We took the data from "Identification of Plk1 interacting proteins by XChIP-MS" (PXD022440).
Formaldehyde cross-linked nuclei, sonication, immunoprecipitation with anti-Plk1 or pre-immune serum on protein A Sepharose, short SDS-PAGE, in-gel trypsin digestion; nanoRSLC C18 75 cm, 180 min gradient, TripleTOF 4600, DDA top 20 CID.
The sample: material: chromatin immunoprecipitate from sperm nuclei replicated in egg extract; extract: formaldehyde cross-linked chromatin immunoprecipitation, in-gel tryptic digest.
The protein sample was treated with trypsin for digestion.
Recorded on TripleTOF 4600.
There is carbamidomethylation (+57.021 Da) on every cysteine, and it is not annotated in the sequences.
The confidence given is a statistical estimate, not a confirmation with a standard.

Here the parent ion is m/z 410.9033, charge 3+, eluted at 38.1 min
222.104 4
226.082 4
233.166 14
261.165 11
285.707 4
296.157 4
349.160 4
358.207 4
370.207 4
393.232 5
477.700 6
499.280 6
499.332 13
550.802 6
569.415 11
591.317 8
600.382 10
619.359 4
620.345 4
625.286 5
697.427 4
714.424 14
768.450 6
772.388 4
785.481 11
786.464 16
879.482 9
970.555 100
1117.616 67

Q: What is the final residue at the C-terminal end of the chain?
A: R = arginine.

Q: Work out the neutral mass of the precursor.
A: Neutral mass: 1229.688 Da; formula: (m/z − 1.00728) × 3.

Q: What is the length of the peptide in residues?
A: It contains 11 residues.

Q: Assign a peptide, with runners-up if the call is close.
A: IFGQANTPVKR, probability 99%

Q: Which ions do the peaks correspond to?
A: y(9) (970.555), y(10) (1117.616), y(6) (714.424), a(2) (233.166), y(4) (499.332), b(2) (261.165), y(5) (600.382), y(10)-NH3^2+ (550.802), y(7)-NH3 (768.450), y(7)^2+ (393.232)

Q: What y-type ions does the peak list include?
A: y4, y5, y6, y7, y9 and y10.

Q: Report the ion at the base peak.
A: The peak at m/z 970.555 is assigned to y(9), which represents the last 9 residues (GQANTPVKR), charge 1+.